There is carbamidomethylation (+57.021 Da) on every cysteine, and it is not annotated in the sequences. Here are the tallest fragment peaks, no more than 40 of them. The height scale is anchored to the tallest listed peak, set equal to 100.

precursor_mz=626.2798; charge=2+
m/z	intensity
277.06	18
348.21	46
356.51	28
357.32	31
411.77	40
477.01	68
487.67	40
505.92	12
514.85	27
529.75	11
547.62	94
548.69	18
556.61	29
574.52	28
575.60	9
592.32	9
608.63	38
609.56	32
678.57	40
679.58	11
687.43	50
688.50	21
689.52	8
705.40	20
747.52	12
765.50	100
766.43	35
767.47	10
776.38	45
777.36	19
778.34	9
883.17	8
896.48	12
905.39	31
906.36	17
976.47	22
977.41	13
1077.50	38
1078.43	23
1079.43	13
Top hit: [Gln->pyro-Glu]-QLMMSMAEATR
Reliability: confident
Mods: cyclisation to pyroglutamate on the N-terminus
Precursor error: -0.6 ppm
Share of listed intensity explained: 61%
Residues the ladder does not order: Q1-M3
What each peak is:
b3: 356.51
y5: 547.62
y5 isotope: 548.69
b5: 574.52
b5 isotope: 575.60
y6: 678.57
y6 isotope: 679.58
b6-H2O: 687.43
b6-H2O isotope: 688.50
b6: 705.40
y7-H2O: 747.52
y7: 765.50
y7 isotope: 766.43
b7: 776.38
b7 isotope: 777.36
y8: 896.48
b8: 905.39
b8 isotope: 906.36
b9: 976.47
b9 isotope: 977.41
b10: 1077.50
b10 isotope: 1078.43

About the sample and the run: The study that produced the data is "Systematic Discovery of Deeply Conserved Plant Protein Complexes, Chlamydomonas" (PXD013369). The biological source of the sample is Chlamydomonas reinhardtii. Sample conditions: run type: fraction series; material: whole cells; fraction: 50. enzyme=trypsin. The peptide ions were fragmented by CID. Fragments were measured at unit resolution, so match them within 0.5 m/z.